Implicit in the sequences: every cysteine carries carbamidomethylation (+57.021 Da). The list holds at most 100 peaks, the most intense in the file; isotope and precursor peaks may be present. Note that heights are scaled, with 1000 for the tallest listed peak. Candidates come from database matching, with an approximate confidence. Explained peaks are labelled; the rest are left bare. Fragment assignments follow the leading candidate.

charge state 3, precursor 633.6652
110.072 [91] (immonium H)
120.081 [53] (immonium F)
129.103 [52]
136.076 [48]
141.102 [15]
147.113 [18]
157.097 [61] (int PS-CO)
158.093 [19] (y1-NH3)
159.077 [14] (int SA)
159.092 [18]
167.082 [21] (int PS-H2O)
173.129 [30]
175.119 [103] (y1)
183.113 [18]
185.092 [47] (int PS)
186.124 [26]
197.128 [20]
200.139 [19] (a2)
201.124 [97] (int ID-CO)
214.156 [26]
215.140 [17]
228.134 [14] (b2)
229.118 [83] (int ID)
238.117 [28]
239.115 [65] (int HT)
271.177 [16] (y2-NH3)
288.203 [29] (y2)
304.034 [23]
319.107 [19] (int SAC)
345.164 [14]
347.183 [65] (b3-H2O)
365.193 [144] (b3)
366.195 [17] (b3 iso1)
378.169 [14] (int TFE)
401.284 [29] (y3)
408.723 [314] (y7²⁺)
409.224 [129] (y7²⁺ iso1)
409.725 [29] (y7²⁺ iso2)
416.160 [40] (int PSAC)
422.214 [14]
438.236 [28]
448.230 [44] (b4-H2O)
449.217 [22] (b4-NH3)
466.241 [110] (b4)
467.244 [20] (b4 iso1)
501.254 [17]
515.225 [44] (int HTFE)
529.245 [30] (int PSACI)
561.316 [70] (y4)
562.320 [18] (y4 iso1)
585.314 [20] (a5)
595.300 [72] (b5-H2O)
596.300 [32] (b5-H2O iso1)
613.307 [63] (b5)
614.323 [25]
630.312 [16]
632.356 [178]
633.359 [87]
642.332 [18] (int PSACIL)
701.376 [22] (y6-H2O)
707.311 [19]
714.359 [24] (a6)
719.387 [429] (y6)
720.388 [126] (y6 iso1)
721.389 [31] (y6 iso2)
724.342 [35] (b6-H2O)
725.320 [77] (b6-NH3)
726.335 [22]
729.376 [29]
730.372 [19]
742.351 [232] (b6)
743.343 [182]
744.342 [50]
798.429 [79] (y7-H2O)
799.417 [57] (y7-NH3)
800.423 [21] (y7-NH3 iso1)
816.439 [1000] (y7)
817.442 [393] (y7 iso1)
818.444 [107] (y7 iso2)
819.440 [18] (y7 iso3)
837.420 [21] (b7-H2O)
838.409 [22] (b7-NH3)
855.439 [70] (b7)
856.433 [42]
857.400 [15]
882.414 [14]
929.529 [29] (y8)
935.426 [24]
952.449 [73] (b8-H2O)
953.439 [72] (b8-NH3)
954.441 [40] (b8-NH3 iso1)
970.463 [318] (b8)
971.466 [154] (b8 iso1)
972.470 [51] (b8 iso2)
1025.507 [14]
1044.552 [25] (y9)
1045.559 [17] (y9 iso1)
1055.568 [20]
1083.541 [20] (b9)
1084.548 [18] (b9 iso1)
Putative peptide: NLHTFEIDIPSACILR
Reliability: very high, 99%
Modifications: only the fixed ones
Chemical formula: C84H135N23O25S
Monoisotopic mass: 1897.9720 Da
Precursor error: +0.9 ppm
Backbone bonds with an ion: 13 of 15
Organism: Helicobacter cinaedi
Order not fixed by the main ion series: N1-L2, S11-A12

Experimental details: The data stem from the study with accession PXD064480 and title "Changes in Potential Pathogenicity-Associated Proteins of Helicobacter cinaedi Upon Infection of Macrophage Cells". The sample was prepared from Helicobacter cinaedi CCUG 18818 = ATCC BAA-847. Experimental condition: strain: ATCC BAA-847. The digestion used trypsin. Source instrument: Q Exactive HF.